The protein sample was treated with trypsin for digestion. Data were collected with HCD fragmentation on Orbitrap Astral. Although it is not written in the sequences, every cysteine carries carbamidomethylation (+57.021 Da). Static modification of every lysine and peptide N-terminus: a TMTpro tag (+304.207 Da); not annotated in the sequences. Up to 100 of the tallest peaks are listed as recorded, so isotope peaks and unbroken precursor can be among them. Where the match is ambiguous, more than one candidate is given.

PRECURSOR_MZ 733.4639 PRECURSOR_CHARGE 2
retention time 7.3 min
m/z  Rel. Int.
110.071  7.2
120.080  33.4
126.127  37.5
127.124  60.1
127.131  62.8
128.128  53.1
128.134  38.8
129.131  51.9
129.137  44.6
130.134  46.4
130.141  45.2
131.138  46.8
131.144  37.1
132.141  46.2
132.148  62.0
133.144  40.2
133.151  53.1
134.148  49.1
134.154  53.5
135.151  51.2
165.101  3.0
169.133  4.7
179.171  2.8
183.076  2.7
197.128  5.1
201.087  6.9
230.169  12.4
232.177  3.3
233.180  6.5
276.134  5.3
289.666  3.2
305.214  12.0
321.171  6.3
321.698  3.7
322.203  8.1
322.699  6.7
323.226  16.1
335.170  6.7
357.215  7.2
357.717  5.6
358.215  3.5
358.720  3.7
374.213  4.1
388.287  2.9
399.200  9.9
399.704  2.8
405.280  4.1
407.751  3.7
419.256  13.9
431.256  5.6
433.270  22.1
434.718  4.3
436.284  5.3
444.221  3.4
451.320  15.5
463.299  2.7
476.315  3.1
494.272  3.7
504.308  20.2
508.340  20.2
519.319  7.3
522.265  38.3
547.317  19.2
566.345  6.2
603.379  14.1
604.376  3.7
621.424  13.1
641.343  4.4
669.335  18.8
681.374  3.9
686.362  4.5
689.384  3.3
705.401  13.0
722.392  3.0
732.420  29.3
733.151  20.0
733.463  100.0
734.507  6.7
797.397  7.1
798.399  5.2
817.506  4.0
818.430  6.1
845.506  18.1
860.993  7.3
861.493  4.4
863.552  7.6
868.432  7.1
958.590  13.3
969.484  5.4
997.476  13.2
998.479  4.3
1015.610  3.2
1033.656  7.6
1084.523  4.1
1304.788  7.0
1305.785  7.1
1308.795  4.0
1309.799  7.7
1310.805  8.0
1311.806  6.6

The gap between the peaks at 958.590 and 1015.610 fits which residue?
The residue mass of glycine (G) is 57.021, which matches the gap of 57.020.

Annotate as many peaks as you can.
451.320 -> y1, 508.340 -> y2, 621.424 -> y3, 863.552 -> y5, 1033.656 -> y7, 433.270 -> b1, 504.308 -> b2, 603.379 -> b3, 845.506 -> b5, 958.590 -> b6, 1015.610 -> b7, 405.280 -> a1, 476.315 -> a2, 817.506 -> a5, 733.463 -> precursor^2, 305.214 -> tag ion, 126.127 -> reporter ion, 127.124 -> reporter ion, 127.131 -> reporter ion, 128.128 -> reporter ion, 128.134 -> reporter ion, 129.131 -> reporter ion, 129.137 -> reporter ion, 130.134 -> reporter ion, 130.141 -> reporter ion, 131.138 -> reporter ion, 131.144 -> reporter ion, 132.141 -> reporter ion, 132.148 -> reporter ion, 133.144 -> reporter ion, 133.151 -> reporter ion, 134.148 -> reporter ion, 134.154 -> reporter ion, 135.151 -> reporter ion

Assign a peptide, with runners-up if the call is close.
QAVELLGK, almost certain

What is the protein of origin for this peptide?
Gamma-soluble NSF attachment protein (NAPG, Q99747), residues 152 to 159.